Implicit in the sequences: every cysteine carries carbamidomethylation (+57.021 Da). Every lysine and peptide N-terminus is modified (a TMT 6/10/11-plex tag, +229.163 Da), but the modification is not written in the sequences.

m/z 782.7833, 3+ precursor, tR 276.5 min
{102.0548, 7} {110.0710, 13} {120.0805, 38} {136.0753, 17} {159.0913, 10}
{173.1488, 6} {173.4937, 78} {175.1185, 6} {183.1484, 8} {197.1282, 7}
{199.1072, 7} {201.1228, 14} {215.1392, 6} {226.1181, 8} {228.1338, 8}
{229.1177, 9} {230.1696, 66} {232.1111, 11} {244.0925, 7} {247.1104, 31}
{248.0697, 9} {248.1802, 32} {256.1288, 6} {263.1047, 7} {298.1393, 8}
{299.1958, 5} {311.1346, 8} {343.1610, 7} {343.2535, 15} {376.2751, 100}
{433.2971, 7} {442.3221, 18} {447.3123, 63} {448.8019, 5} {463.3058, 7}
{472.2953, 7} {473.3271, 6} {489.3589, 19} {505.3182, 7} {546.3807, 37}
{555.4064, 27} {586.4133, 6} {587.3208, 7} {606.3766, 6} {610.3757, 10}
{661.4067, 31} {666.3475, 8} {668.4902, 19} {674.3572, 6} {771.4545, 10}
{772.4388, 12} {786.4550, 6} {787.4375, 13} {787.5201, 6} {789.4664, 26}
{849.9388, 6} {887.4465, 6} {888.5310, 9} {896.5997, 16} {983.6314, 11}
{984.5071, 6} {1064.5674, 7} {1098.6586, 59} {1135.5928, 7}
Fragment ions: 376.2751 (y1 +K); 447.3123 (y2 +A); 546.3807 (y3 +V); 661.4067 (y4 +D); 789.4664 (y5 +Q); 888.5310 (y6 +V); 1135.5928 (y8 +SC); 343.2535 (b1 +L); 442.3221 (b2 +V); 555.4064 (b3 +L); 668.4902 (b4 +L); 896.5997 (b6 +DL); 983.6314 (b7 +S); 1098.6586 (b8 +D); 771.4545 (y5-H2O); 772.4388 (y5-NH3); 201.1228 (internal LS); 228.1338 (internal VQ); 229.1177 (internal LD); 244.0925 (internal QD); 248.0697 (internal SC); 343.1610 (internal VQD); 230.1696 (intact tag)
Hits:
* LVLLDLSDISCVQDVAK (99%)
PTMs: only the fixed ones
Monoisotopic mass: 2345.3282 Da
Precursor error: -0.0 ppm
Matched intensity: 55%
Residues the ladder does not order: D5-L6, S10-C11

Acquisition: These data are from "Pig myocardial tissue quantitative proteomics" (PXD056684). Biological source: Sus scrofa domesticus. Proteins were cut into peptides with trypsin. MS instrument: Orbitrap Fusion | fragmentation: HCD.